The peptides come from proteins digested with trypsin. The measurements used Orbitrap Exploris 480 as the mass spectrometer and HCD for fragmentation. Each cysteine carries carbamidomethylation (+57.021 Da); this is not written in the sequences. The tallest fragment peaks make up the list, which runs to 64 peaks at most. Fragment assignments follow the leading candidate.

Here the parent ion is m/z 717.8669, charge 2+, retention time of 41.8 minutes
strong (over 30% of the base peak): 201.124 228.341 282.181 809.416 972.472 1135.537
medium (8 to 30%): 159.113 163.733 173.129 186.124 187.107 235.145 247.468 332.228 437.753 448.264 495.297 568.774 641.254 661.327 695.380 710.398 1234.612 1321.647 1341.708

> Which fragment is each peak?
159.11 = int(SV-CO), 173.13 = a(2), 186.12 = int(GK), 187.11 = int(SV), 201.12 = b(2), 282.18 = b(3)-H2O, 332.23 = y(3), 495.30 = y(4), 661.33 = y(11) 2+, 695.38 = y(6), 809.42 = y(7), 972.47 = y(8), 1135.54 = y(9), 1234.61 = y(10), 1321.65 = y(11)

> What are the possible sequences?
#1 ISVYYNEAYGKK: 0.99

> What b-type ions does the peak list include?
b2.

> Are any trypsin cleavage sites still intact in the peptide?
The peptide has 1, after K11.